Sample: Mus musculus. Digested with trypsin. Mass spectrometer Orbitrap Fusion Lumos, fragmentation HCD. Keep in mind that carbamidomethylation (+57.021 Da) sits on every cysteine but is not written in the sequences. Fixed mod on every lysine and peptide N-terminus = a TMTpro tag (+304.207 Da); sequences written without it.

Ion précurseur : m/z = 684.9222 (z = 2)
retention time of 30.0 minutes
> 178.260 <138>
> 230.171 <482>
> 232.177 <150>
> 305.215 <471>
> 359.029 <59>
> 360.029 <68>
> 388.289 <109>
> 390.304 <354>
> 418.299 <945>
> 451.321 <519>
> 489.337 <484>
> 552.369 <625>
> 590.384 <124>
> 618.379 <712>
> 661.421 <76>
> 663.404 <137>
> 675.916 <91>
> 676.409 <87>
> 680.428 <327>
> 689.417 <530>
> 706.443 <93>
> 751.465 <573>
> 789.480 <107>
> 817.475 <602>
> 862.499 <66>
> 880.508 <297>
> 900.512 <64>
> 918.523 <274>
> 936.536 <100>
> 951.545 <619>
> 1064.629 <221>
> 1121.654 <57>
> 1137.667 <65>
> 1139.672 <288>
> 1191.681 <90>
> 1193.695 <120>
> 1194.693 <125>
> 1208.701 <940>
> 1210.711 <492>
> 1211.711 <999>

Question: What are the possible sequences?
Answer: LAEAQTK
Assignment confidence: almost certain
Could also be: none in contention

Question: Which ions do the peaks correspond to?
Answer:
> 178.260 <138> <none>
> 230.171 <482> <none>
> 232.177 <150> <none>
> 305.215 <471> <whole tag>
> 359.029 <59> <none>
> 360.029 <68> <none>
> 388.289 <109> <none>
> 390.304 <354> <a1>
> 418.299 <945> <b1>
> 451.321 <519> <y1>
> 489.337 <484> <b2>
> 552.369 <625> <y2>
> 590.384 <124> <a3>
> 618.379 <712> <b3>
> 661.421 <76> <a4>
> 663.404 <137> <y3-NH3>
> 675.916 <91> <parent-H2O++>
> 676.409 <87> <parent-NH3++>
> 680.428 <327> <y3>
> 689.417 <530> <b4>
> 706.443 <93> <none>
> 751.465 <573> <y4>
> 789.480 <107> <a5>
> 817.475 <602> <b5>
> 862.499 <66> <y5-H2O>
> 880.508 <297> <y5>
> 900.512 <64> <b6-H2O>
> 918.523 <274> <b6>
> 936.536 <100> <none>
> 951.545 <619> <y6>
> 1064.629 <221> <none>
> 1121.654 <57> <none>
> 1137.667 <65> <none>
> 1139.672 <288> <none>
> 1191.681 <90> <none>
> 1193.695 <120> <none>
> 1194.693 <125> <none>
> 1208.701 <940> <none>
> 1210.711 <492> <none>
> 1211.711 <999> <none>